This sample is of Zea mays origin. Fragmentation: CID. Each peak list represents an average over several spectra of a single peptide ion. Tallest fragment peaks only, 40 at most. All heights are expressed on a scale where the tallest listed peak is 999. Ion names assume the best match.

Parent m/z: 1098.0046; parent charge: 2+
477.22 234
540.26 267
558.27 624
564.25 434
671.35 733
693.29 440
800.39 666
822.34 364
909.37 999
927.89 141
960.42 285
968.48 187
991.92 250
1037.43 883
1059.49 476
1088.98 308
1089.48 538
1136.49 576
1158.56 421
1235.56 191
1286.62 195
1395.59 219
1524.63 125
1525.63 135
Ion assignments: y4 477.22 | b5-H2O 540.26 | b5 558.27 | y5 564.25 | b6 671.35 | y6 693.29 | b7 800.39 | y7 822.34 | y8 909.37 | b8 960.42 | y17^2 991.92 | y9 1037.43 | b9 1059.49 | parent-H2O^2 1088.98 | parent-NH3^2 1089.48 | y10 1136.49 | b10 1158.56 | y11 1235.56 | b11 1286.62 | y12 1395.59 | y13 1524.63 | y13 13C 1525.63
First choice: IVESEIEC[Carbamidomethyl]VVQSEESNTDK
Probability: 99%
Mods: carbamidomethylation on C8 | Monoisotopic mass: 2193.9947 Da | Share of listed intensity explained: 97%